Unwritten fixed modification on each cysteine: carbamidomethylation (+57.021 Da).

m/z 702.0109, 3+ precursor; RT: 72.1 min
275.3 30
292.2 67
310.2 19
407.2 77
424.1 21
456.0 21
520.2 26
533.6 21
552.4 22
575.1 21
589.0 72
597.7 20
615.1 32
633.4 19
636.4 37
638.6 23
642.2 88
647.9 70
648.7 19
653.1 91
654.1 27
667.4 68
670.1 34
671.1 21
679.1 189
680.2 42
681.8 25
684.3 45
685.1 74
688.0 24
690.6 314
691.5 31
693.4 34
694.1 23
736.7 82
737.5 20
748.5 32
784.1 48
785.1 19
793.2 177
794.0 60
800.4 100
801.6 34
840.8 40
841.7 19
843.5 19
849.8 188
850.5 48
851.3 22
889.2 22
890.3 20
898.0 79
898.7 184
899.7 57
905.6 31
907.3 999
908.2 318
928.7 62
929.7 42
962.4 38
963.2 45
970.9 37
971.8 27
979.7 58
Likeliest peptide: YQDLLDKYHQTFQNYK
Estimated probability: 0.99
Other possibilities: none
Modified residues: none
Elemental formula: C97H138N24O29
Mass error: +2.2 ppm
Intensity explained: 42%
Backbone bonds with an ion: 9 of 15
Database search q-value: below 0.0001
From protein: DNA repair protein RecN (recN, A0A0H3KCW4)
Stretches of unproven order: Y1-Q2, K7-Q10, T11-F12, Y15-K16
Peak labels: 310.2 (y2), 424.1 (y3), 552.4 (y4), 800.4 (y6), 679.1 (y10(2+)), 736.7 (y11(2+)), 793.2 (y12(2+)), 849.8 (y13(2+)), 907.3 (y14(2+)), 633.4 (b5), 748.5 (b6), 653.1 (b10(2+)), 801.6 (y6 isotope)

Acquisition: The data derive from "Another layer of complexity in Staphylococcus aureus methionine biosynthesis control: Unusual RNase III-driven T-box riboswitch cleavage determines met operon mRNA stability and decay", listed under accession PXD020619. Species sampled: Staphylococcus aureus subsp. aureus str. Newman. Recorded for this sample: strain: Newman; material: cells; medium: chemically defined medium without methionine; treatment: methionine addition after methionine deprivation; dose: 10 mM methionine; time: 240 min after methionine addition; method: Orbitrap Elite, label-free. Digestion enzyme: trypsin. Fragmentation | CID. Low-resolution MS/MS; allow 0.5 m/z on fragment masses.